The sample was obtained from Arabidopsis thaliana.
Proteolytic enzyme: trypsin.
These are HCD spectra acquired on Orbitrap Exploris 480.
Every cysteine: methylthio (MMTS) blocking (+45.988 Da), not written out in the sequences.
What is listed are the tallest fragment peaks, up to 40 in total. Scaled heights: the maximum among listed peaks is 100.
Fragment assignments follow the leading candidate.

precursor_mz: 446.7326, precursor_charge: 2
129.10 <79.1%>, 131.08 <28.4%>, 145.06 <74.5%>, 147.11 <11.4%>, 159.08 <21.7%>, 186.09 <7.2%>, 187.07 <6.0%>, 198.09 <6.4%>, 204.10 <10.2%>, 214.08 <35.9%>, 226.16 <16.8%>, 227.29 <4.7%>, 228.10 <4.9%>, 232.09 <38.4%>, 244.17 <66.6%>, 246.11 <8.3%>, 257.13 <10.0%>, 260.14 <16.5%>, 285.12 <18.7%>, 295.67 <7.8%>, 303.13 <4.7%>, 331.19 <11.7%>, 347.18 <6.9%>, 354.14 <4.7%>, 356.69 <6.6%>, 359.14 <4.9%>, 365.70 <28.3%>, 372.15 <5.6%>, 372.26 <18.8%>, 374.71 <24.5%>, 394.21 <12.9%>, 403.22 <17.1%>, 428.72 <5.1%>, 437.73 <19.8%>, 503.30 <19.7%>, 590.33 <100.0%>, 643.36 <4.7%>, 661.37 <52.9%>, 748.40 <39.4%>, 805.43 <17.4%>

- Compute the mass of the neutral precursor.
  Result 891.451 Da; calc: (m/z − 1.00728) × 2.

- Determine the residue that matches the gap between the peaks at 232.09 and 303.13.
  The gap comes to 71.04. The residue that fits is alanine (A), residue mass 71.04.

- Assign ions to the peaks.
  129.10 y1-H2O | 131.08 int(SA-CO) | 145.06 b2 | 147.11 y1 | 159.08 int(SA) | 204.10 a3 | 214.08 b3-H2O | 226.16 y2-H2O | 228.10 int(SAS-H2O) | 232.09 b3 | 244.17 y2 | 246.11 int(SAS) | 260.14 int(MK) | 285.12 b4-H2O | 295.67 y5++ | 303.13 b4 | 331.19 y6++ | 347.18 int(SMK) | 365.70 y7-H2O++ | 372.15 b5-H2O | 372.26 y3 | 374.71 y7++ | 394.21 y8-H2O++ | 403.22 y8++ | 437.73 parent-H2O++ | 503.30 y4 | 590.33 y5 | 643.36 y6-H2O | 661.37 y6 | 748.40 y7 | 805.43 y8

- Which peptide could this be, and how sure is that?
  #1 SGSASMKPK | secure, 99%

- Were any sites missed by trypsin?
  None.

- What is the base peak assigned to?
  m/z 590.33: y5, the last 5 residues (SMKPK), charge 1+.

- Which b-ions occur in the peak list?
  b2, b3 and b4.